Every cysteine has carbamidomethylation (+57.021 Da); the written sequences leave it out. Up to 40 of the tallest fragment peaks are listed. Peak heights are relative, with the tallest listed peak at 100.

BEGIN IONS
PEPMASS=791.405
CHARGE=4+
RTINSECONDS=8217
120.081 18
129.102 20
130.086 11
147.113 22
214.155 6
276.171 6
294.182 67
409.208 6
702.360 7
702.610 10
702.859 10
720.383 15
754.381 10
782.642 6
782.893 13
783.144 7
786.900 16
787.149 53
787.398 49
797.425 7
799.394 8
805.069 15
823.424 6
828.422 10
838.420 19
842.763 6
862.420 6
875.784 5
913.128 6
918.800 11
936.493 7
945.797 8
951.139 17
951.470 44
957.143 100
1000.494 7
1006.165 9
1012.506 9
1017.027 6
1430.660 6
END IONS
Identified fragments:
mz,ion
957.143,b25+++
294.182,y2+
787.149,precursor-NH3++++
787.398,precursor-NH3++++ M+1
147.113,y1+
129.102,y1-H2O+
120.081,F immonium
786.900,precursor-H2O++++
720.383,b13++
805.069,b21+++
130.086,y1-NH3+
918.800,b24+++
702.859,y24++++ M+2
828.422,b15++
702.610,y24++++ M+1
754.381,y12++
1006.165,b26+++
702.360,y24++++
409.208,y3+
862.420,y14++
842.763,b22+++
276.171,y2-H2O+
214.155,a2+
875.784,b23+++
Best match: QLDSIVGERGRLDSELRNMQDLVEDFK (confidence 90%)
Calculated monoisotopic mass: 3161.5775 Da
Bond coverage: 9 of 26
Protein match: Keratin, type II cytoskeletal 5 (KRT5, P13647)
Precursor neutral mass: 3161.591 Da
Order not fixed by the main ion series: Q1-D3, S4-D13, S14-E15, L16-D21

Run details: The sample derives from Homo sapiens. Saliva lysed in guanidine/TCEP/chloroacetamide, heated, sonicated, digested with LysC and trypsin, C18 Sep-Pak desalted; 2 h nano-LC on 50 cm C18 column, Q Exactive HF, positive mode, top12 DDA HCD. Proteins were proteolysed with trypsin. Fragmentation type: HCD.